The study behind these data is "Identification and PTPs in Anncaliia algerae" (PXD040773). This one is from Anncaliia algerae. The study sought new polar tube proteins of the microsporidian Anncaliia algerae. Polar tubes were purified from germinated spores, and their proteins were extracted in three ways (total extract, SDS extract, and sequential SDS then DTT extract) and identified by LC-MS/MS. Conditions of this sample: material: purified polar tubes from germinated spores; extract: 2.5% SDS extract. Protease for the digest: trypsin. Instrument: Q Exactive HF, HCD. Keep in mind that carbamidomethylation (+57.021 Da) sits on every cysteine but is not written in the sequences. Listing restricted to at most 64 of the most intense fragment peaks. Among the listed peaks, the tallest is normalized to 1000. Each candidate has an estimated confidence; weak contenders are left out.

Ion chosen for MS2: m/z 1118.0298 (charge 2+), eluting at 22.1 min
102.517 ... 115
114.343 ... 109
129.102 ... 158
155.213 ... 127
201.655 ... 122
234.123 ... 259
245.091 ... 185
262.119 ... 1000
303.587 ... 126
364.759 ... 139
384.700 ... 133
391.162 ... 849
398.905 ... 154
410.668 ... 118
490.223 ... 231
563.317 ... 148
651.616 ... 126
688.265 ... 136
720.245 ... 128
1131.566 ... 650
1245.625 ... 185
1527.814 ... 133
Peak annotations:
563.317,y5
1131.566,y10
262.119,b2
391.162,b3
129.102,y1-H2O
245.091,b2-NH3
234.123,a2
Proposed sequence: NFEVSQGDLNPNDEINSSKK
Confidence: probable
Formula: C93H147N27O37; Calculated monoisotopic mass: 2234.0451 Da; Share of listed intensity explained: 61%; Bond coverage: 4 of 19; Protein: 40S ribosomal protein S1 (H312_01380, A0A059F1W5); Taxon: Anncaliia algerae; Measured neutral mass: 2234.045 Da